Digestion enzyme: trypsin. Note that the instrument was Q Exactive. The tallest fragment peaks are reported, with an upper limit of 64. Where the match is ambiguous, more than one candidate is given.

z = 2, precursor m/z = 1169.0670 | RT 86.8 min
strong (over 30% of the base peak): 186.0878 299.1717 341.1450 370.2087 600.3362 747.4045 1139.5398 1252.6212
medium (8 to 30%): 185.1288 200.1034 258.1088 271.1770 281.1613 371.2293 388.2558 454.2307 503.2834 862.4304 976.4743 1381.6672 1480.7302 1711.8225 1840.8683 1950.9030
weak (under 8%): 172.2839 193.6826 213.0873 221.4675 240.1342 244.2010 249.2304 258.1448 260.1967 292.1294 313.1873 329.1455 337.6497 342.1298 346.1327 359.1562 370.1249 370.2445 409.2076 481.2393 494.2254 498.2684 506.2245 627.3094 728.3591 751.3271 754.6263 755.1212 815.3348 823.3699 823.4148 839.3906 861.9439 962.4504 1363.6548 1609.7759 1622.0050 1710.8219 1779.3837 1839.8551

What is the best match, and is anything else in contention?
NALAQETEVELYNDFPDQIK
Certainty: 0.99

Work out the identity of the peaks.
185.1288 is internal AL; 186.0878 is b2; 200.1034 is internal AQ; 213.0873 is internal PD; 258.1088 is internal QE; 260.1967 is y2; 271.1770 is a3; 281.1613 is b3-H2O; 299.1717 is b3; 313.1873 is internal LAQ; 329.1455 is internal AQE; 341.1450 is internal PDQ; 359.1562 is internal QET; 370.2087 is b4; 370.2445 is y3-H2O; 371.2293 is y3-NH3; 388.2558 is y3; 454.2307 is internal PDQI; 481.2393 is b5-NH3; 498.2684 is b5; 503.2834 is y4; 506.2245 is internal LYND; 600.3362 is y5; 627.3094 is b6; 728.3591 is b7; 747.4045 is y6; 839.3906 is b8-H2O; 862.4304 is y7; 976.4743 is y8; 1139.5398 is y9; 1252.6212 is y10; 1363.6548 is y11-H2O; 1381.6672 is y11; 1480.7302 is y12; 1609.7759 is y13; 1710.8219 is y14; 1839.8551 is y15; 1950.9030 is y16-NH3